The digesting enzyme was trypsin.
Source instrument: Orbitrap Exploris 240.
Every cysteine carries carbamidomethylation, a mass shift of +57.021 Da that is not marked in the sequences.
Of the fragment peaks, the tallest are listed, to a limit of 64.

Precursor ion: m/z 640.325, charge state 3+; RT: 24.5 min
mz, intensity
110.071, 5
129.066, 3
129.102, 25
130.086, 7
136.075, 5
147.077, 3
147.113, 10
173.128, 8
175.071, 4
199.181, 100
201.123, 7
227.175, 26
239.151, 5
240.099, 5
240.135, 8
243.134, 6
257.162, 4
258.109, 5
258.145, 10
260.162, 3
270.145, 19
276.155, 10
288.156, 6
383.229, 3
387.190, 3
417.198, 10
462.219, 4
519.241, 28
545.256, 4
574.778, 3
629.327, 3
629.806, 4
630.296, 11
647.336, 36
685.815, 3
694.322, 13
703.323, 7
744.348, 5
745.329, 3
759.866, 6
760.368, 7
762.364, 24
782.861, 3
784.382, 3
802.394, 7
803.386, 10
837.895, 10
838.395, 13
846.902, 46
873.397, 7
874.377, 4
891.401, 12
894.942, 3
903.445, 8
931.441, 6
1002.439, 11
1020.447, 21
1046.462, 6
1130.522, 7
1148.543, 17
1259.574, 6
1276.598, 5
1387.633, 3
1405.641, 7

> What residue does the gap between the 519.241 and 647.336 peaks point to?
Measured gap 128.095 versus residue mass 128.095: a match to lysine (K).

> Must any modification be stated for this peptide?
Yes, the peptide is modified: deamidation on N11.

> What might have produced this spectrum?
IISSIEQKEEN[Deamidated]KGGEEK (prob. 0.99)

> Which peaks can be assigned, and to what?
[(147.113, "y1"), (276.155, "y2"), (462.219, "y4"), (519.241, "y5"), (647.336, "y6"), (762.364, "y7"), (891.401, "y8"), (1020.447, "y9"), (1148.543, "y10"), (574.778, "y10²⁺"), (1276.598, "y11"), (1405.641, "y12"), (703.323, "y12²⁺"), (759.866, "y13²⁺"), (803.386, "y14²⁺"), (846.902, "y15²⁺"), (903.445, "y16²⁺"), (227.175, "b2"), (129.102, "y1-H2O"), (130.086, "y1-NH3"), (258.145, "y2-H2O"), (387.190, "y3-H2O"), (629.327, "y6-H2O"), (744.348, "y7-H2O"), (745.329, "y7-NH3"), (873.397, "y8-H2O"), (874.377, "y8-NH3"), (1002.439, "y9-H2O"), (1130.522, "y10-H2O"), (1259.574, "y11-NH3"), (629.806, "y11-H2O²⁺"), (630.296, "y11-NH3²⁺"), (1387.633, "y12-H2O"), (694.322, "y12-H2O²⁺"), (837.895, "y15-H2O²⁺"), (838.395, "y15-NH3²⁺"), (383.229, "b4-H2O"), (199.181, "a2"), (147.077, "int. SS-CO"), (173.128, "int. IS-CO"), (175.071, "int. SS"), (201.123, "int. IS"), (240.099, "int. EQ-H2O"), (243.134, "int. IE"), (257.162, "int. QK"), (258.109, "int. EQ"), (270.145, "int. ISS-H2O"), (288.156, "int. ISS"), (417.198, "int. SSIE"), (760.368, "y13²⁺ isotope")]

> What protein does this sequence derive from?
14-3-3 protein epsilon (YWHAE, A0A5F9DHA9), residues 243 to 259.

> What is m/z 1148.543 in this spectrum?
The ion y10 gives the peak at m/z 1148.543; it corresponds to the last 10 residues (KEENKGGEEK), charge 1+.

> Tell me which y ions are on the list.
y1, y2, y4, y5, y6, y7, y8, y9, y10, y11, y12, y13, y14, y15 and y16.